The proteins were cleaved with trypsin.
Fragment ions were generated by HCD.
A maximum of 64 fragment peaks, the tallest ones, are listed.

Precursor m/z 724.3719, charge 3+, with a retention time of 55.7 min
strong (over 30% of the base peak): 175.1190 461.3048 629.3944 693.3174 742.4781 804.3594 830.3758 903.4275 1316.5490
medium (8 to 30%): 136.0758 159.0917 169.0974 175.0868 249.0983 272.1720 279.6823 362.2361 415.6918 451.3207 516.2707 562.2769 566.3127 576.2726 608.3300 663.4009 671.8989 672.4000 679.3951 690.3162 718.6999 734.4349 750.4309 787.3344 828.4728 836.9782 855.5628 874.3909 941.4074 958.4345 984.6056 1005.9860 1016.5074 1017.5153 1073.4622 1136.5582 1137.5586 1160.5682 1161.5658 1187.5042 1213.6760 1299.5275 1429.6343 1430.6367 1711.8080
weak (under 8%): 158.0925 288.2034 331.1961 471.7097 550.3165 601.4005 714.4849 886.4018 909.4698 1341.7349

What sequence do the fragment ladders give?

The precursor ion at m/z 724.3719 carries charge 3+, so its neutral mass is 2170.094 Da.

Take water plus a proton (19.018) as the start and read the y series from the C-terminus:
y1 175.1190: +156.1012 = R
y2 288.2034: +113.0844 = L/I
y4 562.2769: +274.0735 = tentatively C(+57.02) + N, order unknown
y5 693.3174: +131.0405 = M
y6 830.3758: +137.0584 = H
y7 958.4345: +128.0587 = Q
y8 1073.4622: +115.0277 = D
y9 1187.5042: +114.0420 = N
y10 1316.5490: +129.0448 = E
y11 1429.6343: +113.0853 = L/I
From the last y ion up to MH+: 741.47 = a gap (residues unknown)

b series, N-terminal end first, starting from the mass of a proton (1.007):
b1 362.2361: +361.2288 = G with the terminal +304.21
b2 461.3048: +99.0687 = V
b4 629.3944: +168.0896 = tentatively A + P, order unknown
b5 742.4781: +113.0837 = L/I
b6 855.5628: +113.0847 = L/I
b7 984.6056: +129.0428 = E
b9 1213.6760: +229.0704 = tentatively D + N, order unknown
b10 1341.7349: +128.0589 = Q

What the steps support is [+304.2071]-GV<168.0896>LLENDQHM<274.0735>LR; they leave the rest open. I and L are not distinguished.

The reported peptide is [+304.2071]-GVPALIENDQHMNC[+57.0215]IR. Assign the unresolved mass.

PA weighs 168.090, for the gap of 168.0896.
NC[+57.0215] weighs 274.074, for the gap of 274.0735.
Its calculated mass is 2170.095 Da, and the precursor gives 2170.094.

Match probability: 0.99
Peak identities: 158.0925 (y1-NH3); 169.0974 (internal PA); 175.1190 (y1); 288.2034 (y2); 362.2361 (b1); 415.6918 (y6 2+); 461.3048 (b2); 562.2769 (y4); 601.4005 (a4); 629.3944 (b4); 693.3174 (y5); 714.4849 (a5); 718.6999 (prec-NH3 3+); 742.4781 (b5); 830.3758 (y6); 855.5628 (b6); 941.4074 (y7-NH3); 958.4345 (y7); 984.6056 (b7); 1073.4622 (y8); 1187.5042 (y9); 1213.6760 (b9); 1299.5275 (y10-NH3); 1316.5490 (y10); 1341.7349 (b10); 1429.6343 (y11); 1430.6367 (y11 13C)